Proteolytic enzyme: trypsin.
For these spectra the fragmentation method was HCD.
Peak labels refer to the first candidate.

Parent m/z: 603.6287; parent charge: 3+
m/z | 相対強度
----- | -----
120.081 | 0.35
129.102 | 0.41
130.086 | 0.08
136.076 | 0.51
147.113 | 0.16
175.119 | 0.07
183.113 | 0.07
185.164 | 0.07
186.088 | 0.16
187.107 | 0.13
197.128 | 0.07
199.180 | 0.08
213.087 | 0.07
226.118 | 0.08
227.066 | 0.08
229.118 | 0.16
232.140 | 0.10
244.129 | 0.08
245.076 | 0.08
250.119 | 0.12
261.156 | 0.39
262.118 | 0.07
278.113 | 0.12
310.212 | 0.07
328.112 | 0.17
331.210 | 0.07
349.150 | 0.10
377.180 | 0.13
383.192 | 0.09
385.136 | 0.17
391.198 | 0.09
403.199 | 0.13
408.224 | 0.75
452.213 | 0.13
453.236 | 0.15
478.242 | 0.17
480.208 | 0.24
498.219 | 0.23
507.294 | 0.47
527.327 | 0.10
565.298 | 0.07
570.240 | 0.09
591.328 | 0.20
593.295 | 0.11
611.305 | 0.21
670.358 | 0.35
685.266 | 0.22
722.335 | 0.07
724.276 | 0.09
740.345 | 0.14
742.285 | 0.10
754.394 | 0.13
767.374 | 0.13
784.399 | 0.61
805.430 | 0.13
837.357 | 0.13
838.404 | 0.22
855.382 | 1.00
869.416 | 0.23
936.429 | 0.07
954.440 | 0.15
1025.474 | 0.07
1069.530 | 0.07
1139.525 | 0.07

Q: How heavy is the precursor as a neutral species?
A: By the relation M = (m/z − 1.00728) × 3, M is 1807.864 Da.

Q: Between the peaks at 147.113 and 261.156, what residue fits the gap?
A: The gap comes to 114.043. The residue that fits is asparagine (N), residue mass 114.043.

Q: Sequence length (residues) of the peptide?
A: 16 residues.

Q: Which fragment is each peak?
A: 147.113: y1 +K | 261.156: y2 +N | 408.224: y3 +F | 507.294: y4 +V | 670.358: y5 +Y | 784.399: y6 +N | 1069.530: y9 +DVA | 383.192: b4 | 498.219: b5 +D | 611.305: b6 +I | 740.345: b7 +E | 855.382: b8 +D | 954.440: b9 +V | 1025.474: b10 +A | 1139.525: b11 +N | 129.102: y1-H2O | 130.086: y1-NH3 | 244.129: y2-NH3 | 391.198: y3-NH3 | 767.374: y6-NH3 | 838.404: y7-NH3 | 480.208: b5-H2O | 593.295: b6-H2O | 722.335: b7-H2O | 837.357: b8-H2O | 936.429: b9-H2O | 186.088: internal AN | 213.087: internal PD | 227.066: internal ED-H2O | 229.118: internal DI | 245.076: internal ED | 250.119: internal NY-CO | 262.118: internal FN | 278.113: internal NY | 328.112: internal PDD | 349.150: internal ANY | 377.180: internal NYV | 385.136: internal GPDD | 570.240: internal PDDIE | 685.266: internal PDDIED | 120.081: immonium F | 136.076: immonium Y

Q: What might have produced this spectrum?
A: LGPDDIEDVANYVFNK (99%)

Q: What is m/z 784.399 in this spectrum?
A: The identity of the m/z 784.399 peak is y6: the last 6 residues (NYVFNK), charge 1+.